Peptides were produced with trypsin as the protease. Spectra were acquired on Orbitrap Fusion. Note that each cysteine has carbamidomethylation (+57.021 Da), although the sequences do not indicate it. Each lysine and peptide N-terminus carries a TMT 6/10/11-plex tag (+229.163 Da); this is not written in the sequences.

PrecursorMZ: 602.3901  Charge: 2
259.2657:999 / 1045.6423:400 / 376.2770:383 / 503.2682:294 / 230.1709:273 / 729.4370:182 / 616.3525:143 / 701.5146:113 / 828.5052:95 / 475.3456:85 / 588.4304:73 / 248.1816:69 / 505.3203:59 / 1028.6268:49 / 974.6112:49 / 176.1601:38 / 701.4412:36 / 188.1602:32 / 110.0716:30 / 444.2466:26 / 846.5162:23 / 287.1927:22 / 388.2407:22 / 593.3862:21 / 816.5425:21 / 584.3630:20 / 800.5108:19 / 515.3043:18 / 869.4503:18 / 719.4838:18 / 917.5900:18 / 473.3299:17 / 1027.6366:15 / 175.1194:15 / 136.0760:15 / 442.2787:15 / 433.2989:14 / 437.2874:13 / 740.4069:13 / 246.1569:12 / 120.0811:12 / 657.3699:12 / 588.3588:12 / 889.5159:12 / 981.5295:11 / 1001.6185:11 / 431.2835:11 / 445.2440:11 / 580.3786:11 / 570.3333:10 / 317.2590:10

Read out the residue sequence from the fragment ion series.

Precursor m/z 602.3901, charge 2+, neutral mass 1202.766 Da.

y ladder, read from the C-terminal end, beginning with water plus a proton (19.018):
y1 376.2770: +357.2592 = K(+229.16)
y2 475.3456: +99.0686 = V
y3 588.4304: +113.0848 = L/I
y4 701.5146: +113.0842 = L/I
y5 816.5425: +115.0279 = D
y6 917.5900: +101.0475 = T
Going from the last y ion to the whole peptide (MH+): 286.18 = G with the terminal +229.16

b ladder, starting at 1.007 for a proton, read from the N-terminus:
b1 287.1927: +286.1854 = G with the terminal +229.16
b2 388.2407: +101.0480 = T
b3 503.2682: +115.0275 = D
b4 616.3525: +113.0843 = L/I
b5 729.4370: +113.0845 = L/I
b6 828.5052: +99.0682 = V
MH+ - H2O - last b ion: 357.26 = K(+229.16)

The matching sequence is GTDILVK, which has a calculated mass of 1202.764 Da. Note that the steps do not separate L from I.

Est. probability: 99%
Assignments: y1+ (376.2770), y2+ (475.3456), y3+ (588.4304), y4+ (701.5146), y5+ (816.5425), y6+ (917.5900), b1+ (287.1927), b2+ (388.2407), b3+ (503.2682), b4+ (616.3525), b5+ (729.4370), b6+ (828.5052), a4+ (588.3588), a5+ (701.4412), a6+ (800.5108), p-H2O++ (593.3862), intact tag (230.1709)